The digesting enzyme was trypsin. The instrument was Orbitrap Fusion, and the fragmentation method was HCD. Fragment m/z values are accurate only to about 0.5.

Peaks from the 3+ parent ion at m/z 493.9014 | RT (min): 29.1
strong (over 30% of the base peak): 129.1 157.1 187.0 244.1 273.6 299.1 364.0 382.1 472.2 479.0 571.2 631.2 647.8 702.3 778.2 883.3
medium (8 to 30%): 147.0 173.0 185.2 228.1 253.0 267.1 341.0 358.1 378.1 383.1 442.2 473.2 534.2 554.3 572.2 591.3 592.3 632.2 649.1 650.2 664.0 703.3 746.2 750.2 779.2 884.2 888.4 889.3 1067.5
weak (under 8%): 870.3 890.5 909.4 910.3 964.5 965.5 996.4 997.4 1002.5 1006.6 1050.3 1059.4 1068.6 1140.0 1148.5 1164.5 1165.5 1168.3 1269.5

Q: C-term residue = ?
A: That is lysine (K).

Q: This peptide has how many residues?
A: 13 amino acid residues.

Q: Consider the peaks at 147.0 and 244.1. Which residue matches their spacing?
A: Difference 97.1, in line with proline (P) (residue mass 97.1).

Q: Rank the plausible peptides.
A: EHDPIGEMVNNPK
Assignment confidence: very high, 99%

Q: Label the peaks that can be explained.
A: 129.1 y(1)-18, 147.0 y(1), 244.1 y(2), 267.1 b(2), 341.0 y(3)-17, 358.1 y(3), 364.0 b(3)-18, 382.1 b(3), 383.1 b(3) isotope, 472.2 y(4), 473.2 y(4) isotope, 479.0 b(4), 571.2 y(5), 572.2 y(5) isotope, 592.3 b(5), 631.2 b(6)-18, 632.2 b(6)-18 isotope, 649.1 b(6), 650.2 b(6) isotope, 702.3 y(6), 703.3 y(6) isotope, 778.2 b(7), 779.2 b(7) isotope, 870.3 y(8)-18, 888.4 y(8), 909.4 b(8), 910.3 b(8) isotope

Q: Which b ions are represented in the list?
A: b2, b3, b4, b5, b6, b7 and b8.

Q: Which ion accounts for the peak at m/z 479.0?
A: Assignment for m/z 479.0: b(4), i.e. the first 4 residues (EHDP), charge 1+.

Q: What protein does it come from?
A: Exportin-2 (cse1l, Q6GMY9), residues 913 to 925 (other genes whose proteins hold it: 3).

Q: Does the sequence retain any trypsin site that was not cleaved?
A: Zero missed sites.